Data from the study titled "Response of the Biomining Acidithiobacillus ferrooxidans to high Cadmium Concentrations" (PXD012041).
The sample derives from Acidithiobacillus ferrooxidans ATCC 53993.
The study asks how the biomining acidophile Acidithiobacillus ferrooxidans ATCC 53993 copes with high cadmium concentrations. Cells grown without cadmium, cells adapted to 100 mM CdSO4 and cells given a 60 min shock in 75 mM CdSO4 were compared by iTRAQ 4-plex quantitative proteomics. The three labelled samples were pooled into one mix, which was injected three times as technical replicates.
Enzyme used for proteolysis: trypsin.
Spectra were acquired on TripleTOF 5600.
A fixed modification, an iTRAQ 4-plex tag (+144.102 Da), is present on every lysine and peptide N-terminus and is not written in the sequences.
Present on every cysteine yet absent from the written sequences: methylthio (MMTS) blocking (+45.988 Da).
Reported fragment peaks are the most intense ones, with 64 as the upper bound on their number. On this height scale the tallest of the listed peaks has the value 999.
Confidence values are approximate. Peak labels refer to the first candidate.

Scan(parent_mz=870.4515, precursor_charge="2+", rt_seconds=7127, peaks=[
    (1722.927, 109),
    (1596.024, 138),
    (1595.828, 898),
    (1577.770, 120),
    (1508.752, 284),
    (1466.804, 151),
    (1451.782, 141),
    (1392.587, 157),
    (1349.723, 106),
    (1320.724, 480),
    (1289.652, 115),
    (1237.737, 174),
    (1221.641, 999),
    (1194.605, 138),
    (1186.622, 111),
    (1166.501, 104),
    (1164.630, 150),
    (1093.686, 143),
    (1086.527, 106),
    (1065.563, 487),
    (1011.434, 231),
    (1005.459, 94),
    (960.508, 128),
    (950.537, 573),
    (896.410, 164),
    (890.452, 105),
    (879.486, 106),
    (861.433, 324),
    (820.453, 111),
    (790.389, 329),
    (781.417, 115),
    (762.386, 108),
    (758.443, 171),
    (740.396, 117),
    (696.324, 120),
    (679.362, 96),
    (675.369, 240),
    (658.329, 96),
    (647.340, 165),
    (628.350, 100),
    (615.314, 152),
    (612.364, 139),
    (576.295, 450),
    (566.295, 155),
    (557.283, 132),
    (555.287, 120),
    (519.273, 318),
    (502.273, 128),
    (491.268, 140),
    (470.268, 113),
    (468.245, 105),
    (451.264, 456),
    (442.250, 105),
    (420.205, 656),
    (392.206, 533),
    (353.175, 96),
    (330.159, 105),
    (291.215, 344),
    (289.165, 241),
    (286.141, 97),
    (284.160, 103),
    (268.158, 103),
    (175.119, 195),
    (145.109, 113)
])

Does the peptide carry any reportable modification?
The answer is no.

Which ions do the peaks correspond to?
y_1 at 175.12; y_3 at 451.26; y_4 at 566.30; y_7 at 879.49; y_8 at 950.54; y_9 at 1065.56; y_10 at 1164.63; y_11 at 1221.64; y_12 at 1320.72; y_13 at 1451.78; y_14 at 1508.75; b_2 at 289.17; b_3 at 420.21; b_4 at 519.27; b_5 at 576.30; b_6 at 675.37; b_7 at 790.39; b_8 at 861.43; b_9 at 960.51; b_12 at 1289.65; a_3 at 392.21; int VDA at 286.14; whole tag at 145.11

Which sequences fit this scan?
1. SGMVGVDAVTIDYLR	0.99